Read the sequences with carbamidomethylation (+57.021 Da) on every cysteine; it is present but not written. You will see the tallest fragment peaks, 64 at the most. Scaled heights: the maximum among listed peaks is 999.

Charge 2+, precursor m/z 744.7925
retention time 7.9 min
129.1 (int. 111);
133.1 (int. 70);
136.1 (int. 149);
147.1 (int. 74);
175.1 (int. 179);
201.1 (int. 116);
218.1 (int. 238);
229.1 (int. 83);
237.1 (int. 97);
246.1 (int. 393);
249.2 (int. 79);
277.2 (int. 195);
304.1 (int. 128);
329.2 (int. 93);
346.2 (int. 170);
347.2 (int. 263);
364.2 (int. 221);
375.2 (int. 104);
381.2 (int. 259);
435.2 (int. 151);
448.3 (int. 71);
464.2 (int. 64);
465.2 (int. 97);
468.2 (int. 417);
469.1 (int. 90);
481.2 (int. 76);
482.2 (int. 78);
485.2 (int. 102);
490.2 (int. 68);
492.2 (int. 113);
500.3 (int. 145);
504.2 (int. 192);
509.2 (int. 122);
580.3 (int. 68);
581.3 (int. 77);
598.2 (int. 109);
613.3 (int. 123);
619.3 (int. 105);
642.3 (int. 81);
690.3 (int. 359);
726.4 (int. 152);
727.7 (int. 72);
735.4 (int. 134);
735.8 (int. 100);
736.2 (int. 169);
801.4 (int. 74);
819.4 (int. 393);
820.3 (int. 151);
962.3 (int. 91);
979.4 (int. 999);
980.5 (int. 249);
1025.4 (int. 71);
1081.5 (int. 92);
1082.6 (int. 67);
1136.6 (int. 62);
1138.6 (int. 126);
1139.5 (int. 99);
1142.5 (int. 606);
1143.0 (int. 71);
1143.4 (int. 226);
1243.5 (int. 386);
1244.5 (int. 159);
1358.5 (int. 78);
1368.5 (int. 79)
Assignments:
136.1	imm. Y
175.1	y1
218.1	a2
229.1	b2-NH3
246.1	b2
304.1	y2
329.2	b3-H2O
347.2	b3
375.2	y3
481.2	y8-H2O++
482.2	a4
490.2	y8++
492.2	b4-H2O
504.2	y4
613.3	y10-H2O++
619.3	y5
642.3	a5
690.3	y6
735.8	prec-H2O++
801.4	y7-H2O
819.4	y7
820.3	y7 isotope
962.3	y8-NH3
979.4	y8
980.5	y8 isotope
1142.5	y9
1243.5	y10
1244.5	y10 isotope
Call: MNTYCEADEAER, 99%
Mods: only the fixed ones
Formula: C58H89N17O25S2
Calculated mass: 1487.5657 Da
Mass error: +3.2 ppm
Intensity explained: 58%
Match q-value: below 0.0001
Protein match: Periplasmic ligand-binding sensor protein (Nmar_0363, A9A475)
Position in protein: 266-277
Precursor neutral mass: 1487.570 Da
Stretches of unproven order: M1-N2

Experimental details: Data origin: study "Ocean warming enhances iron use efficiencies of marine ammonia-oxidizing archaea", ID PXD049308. Sample: Nitrosopumilus maritimus SCM1. Experimental condition: strain: SCM1; material: whole cells; medium: trace metal clean medium with 1 mM ammonia. Cleavage enzyme: trypsin. Instrument used: Orbitrap Fusion. Low-resolution MS/MS; allow 0.5 m/z on fragment masses.